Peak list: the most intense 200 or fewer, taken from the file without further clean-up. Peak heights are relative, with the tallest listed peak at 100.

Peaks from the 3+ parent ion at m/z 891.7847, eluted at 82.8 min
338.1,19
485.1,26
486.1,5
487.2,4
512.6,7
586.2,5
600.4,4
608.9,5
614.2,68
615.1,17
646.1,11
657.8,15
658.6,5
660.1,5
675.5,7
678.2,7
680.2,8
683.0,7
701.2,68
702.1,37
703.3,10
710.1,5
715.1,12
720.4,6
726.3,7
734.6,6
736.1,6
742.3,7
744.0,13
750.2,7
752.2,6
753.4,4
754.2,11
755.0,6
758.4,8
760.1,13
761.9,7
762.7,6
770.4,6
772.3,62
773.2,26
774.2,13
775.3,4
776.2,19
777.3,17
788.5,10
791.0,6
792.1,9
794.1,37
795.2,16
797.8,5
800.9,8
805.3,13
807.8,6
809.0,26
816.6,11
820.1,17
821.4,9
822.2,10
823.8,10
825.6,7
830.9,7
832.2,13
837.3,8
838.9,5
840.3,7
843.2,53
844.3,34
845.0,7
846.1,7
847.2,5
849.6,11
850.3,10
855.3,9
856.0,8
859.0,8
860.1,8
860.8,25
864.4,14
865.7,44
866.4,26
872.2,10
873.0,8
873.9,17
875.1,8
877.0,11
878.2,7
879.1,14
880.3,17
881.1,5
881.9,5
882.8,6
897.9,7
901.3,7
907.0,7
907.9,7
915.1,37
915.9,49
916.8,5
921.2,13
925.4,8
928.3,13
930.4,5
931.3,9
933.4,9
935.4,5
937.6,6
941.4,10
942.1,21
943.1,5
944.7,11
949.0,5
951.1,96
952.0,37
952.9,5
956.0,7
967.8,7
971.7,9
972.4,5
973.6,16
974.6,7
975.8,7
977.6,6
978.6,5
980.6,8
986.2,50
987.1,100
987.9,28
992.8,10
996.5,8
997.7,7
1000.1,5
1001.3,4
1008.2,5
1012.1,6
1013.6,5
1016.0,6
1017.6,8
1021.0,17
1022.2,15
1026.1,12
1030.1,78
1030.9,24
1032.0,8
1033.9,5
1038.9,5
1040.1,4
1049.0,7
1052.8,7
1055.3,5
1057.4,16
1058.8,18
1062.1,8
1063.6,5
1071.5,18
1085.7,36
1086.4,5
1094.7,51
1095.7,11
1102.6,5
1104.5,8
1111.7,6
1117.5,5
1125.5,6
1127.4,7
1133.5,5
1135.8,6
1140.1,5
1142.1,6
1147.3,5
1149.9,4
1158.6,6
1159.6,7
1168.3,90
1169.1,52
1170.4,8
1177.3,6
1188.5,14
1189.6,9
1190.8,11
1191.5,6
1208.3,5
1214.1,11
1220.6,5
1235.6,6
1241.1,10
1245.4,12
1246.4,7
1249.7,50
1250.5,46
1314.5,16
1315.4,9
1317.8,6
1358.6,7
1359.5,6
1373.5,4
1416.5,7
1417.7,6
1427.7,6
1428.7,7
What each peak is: 338.1 (y2), 485.1 (y3 or b5), 614.2 (y4), 615.1 (y4 isotope), 657.8 (b13^2), 701.2 (y5), 702.1 (y5 isotope), 772.3 (y6), 773.2 (y6 isotope), 776.2 (b8), 843.2 (y7), 844.3 (y7 isotope), 855.3 (b9-H2O), 865.7 (b17^2), 915.9 (b18^2), 951.1 (b19^2), 986.2 (b20^2), 1030.1 (b21^2), 1057.4 (y9), 1058.8 (y19^2), 1094.7 (y20^2 or b22^2), 1168.3 (b23^2), 1170.4 (y10-H2O), 1188.5 (y10), 1189.6 (y10 isotope), 1245.4 (y11), 1246.4 (y11 isotope), 1249.7 (b24^2), 1314.5 (b13), 1315.4 (b13 isotope), 1358.6 (y12), 1359.5 (y12 isotope), 1427.7 (b14), 1428.7 (b14 isotope)
Top hit: TAIQAAGYPDKVVIGMDVAASEFYR with an M+1 precursor - fairly high, 90%
Elemental formula: C120H186N30O37S
Precursor neutral mass: 2672.332 Da (M+1 peak)
Order not fixed by the main ion series: T1-A6, G7-Y8, P9-V13, E22-F23

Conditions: The proteins had been digested by trypsin. Peptide fragmentation: CID. Expect fragment mass errors of up to 0.5 m/z.